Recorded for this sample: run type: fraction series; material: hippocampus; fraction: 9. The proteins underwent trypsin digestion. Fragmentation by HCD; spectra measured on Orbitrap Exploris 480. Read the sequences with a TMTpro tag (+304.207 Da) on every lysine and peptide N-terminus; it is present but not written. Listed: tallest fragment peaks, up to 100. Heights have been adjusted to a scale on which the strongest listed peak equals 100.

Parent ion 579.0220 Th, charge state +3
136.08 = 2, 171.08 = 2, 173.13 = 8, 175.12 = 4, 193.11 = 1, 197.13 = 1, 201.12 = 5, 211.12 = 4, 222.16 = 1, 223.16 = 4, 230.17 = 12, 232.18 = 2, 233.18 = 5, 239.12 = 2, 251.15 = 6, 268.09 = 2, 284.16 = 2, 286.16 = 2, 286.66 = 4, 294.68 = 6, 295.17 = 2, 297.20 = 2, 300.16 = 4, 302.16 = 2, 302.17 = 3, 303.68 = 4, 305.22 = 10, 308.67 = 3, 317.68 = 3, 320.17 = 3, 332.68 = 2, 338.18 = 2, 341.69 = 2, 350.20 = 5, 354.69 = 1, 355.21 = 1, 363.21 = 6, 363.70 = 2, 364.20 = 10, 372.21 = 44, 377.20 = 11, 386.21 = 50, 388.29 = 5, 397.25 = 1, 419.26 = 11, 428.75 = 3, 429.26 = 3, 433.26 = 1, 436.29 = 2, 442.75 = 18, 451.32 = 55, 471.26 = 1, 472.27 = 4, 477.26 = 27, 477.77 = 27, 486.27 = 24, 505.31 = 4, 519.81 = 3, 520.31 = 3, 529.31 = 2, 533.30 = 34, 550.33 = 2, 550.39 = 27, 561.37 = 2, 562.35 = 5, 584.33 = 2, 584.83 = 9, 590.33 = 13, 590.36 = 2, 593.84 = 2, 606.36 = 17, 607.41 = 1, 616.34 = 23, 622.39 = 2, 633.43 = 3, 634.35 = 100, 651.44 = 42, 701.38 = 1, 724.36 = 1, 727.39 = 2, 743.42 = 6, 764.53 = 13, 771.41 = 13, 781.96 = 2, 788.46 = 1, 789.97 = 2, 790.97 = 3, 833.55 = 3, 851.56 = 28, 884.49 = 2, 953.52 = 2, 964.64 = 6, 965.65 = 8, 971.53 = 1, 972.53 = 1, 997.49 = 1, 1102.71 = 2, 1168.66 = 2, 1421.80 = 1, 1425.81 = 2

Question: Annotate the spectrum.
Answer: 451.32 -> y1+; 550.39 -> y2+; 651.44 -> y3+; 764.53 -> y4+; 851.56 -> y5+; 964.64 -> y6+; 419.26 -> b1+; 533.30 -> b2+; 634.35 -> b3+; 771.41 -> b4+; 386.21 -> b4++; 884.49 -> b5+; 442.75 -> b5++; 971.53 -> b6+; 486.27 -> b6++; 633.43 -> y3-H2O+; 833.55 -> y5-H2O+; 616.34 -> b3-H2O+; 377.20 -> b4-H2O++; 953.52 -> b6-H2O+; 477.26 -> b6-H2O++; 584.33 -> b8-H2O++; 505.31 -> a2+; 606.36 -> a3+; 743.42 -> a4+; 173.13 -> internal-LS-CO; 201.12 -> internal-LS; 211.12 -> internal-TH-CO; 223.16 -> internal-HL-CO; 239.12 -> internal-TH; 251.15 -> internal-HL; 284.16 -> internal-SIT-H2O; 302.17 -> internal-SIT; 320.17 -> internal-HLS-H2O; 338.18 -> internal-HLS; 305.22 -> tag ion; 477.77 -> b6-H2O++ M+1; 972.53 -> b6+ M+1

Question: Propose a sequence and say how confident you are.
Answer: NNTHLSITVK
Match probability: 99%

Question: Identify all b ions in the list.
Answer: b1, b2, b3, b4, b5 and b6.

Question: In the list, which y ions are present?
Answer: y1, y2, y3, y4, y5 and y6.